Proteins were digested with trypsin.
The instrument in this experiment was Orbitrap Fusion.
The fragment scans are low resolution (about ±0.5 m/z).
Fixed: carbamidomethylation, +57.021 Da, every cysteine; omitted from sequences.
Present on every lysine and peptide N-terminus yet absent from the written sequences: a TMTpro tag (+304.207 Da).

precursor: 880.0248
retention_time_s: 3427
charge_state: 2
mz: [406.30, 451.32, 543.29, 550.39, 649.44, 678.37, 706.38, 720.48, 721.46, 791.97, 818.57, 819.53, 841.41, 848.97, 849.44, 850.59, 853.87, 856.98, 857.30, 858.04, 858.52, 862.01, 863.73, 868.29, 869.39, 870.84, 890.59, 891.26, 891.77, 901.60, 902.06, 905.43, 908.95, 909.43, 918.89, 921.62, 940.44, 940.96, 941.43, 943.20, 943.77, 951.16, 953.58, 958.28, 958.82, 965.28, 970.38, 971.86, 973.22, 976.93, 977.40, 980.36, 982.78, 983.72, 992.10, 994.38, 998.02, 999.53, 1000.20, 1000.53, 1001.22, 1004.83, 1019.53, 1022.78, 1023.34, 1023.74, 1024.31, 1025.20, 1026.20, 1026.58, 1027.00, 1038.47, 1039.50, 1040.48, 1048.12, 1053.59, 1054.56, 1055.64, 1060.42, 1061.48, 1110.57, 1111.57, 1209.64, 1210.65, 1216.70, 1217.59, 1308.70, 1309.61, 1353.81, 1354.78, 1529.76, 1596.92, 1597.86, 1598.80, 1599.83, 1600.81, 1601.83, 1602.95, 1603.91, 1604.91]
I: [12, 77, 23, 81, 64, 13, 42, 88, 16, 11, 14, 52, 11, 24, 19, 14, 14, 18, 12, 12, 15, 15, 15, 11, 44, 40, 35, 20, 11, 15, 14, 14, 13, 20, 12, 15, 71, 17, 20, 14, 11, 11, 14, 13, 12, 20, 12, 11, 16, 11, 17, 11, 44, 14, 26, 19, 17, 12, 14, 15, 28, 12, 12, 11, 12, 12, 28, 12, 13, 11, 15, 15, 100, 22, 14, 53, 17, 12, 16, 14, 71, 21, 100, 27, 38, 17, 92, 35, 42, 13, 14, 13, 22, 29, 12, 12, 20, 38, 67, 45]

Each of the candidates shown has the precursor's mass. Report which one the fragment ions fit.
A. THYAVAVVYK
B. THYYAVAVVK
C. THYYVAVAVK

Option B. The matched b and y ions number 9 for A, 18 for B and 15 for C.

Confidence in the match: 99%
What each peak is: 451.32 -> y1, 550.39 -> y2, 649.44 -> y3, 720.48 -> y4, 819.53 -> y5, 890.59 -> y6, 1053.59 -> y7, 1216.70 -> y8, 1353.81 -> y9, 406.30 -> b1, 543.29 -> b2, 706.38 -> b3, 869.39 -> b4, 940.44 -> b5, 1039.50 -> b6, 1110.57 -> b7, 1209.64 -> b8, 1308.70 -> b9, 678.37 -> a3, 841.41 -> a4, 870.84 -> precursor-H2O 2+, 721.46 -> y4 13C, 1040.48 -> b6 13C, 1054.56 -> y7 13C, 1111.57 -> b7 13C, 1210.65 -> b8 13C, 1217.59 -> y8 13C, 1309.61 -> b9 13C, 1354.78 -> y9 13C